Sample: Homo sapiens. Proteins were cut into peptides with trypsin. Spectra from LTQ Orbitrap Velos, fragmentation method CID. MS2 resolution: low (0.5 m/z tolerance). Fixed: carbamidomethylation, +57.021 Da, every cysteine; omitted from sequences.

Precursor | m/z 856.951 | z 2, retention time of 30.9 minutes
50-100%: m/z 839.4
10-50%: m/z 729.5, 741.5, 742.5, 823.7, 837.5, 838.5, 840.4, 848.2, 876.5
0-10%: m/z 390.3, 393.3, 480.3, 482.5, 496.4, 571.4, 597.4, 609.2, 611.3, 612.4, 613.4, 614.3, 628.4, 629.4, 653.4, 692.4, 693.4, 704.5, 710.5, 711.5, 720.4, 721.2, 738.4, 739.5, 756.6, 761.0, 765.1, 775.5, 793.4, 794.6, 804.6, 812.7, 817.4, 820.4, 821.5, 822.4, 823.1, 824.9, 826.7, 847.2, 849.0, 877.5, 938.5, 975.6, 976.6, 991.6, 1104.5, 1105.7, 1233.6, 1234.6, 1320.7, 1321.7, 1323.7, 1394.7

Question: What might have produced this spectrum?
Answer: ALAHSEEVTASQVAATK
How sure: firm, 99%

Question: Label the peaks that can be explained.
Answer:
prec-H2O++	848.2
y14++	729.5
y9	876.5
b8	837.5
y13	1320.7
y13 iso1	1321.7
y15++	765.1
y8	775.5
a7	710.5
y11	1104.5
y16++	821.5
y7	704.5
b7-H2O	720.4
y12	1233.6
b5	480.3
y10	975.6
y4	390.3
y9 iso1	877.5
b7	738.4
b13	1323.7
y12 iso1	1234.6
b4	393.3
b14	1394.7
b9	938.5
b6	609.2
y11 iso1	1105.7
y10 iso1	976.6
b10-H2O	991.6

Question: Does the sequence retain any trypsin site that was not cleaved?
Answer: None.

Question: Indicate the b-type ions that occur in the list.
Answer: b4, b5, b6, b7, b8, b9, b13 and b14.

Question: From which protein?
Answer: Plectin (PLEC, Q15149), residues 2745 to 2761.

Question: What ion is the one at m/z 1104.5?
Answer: At m/z 1104.5 the ion is y11, which denotes the last 11 residues (EVTASQVAATK), charge 1+.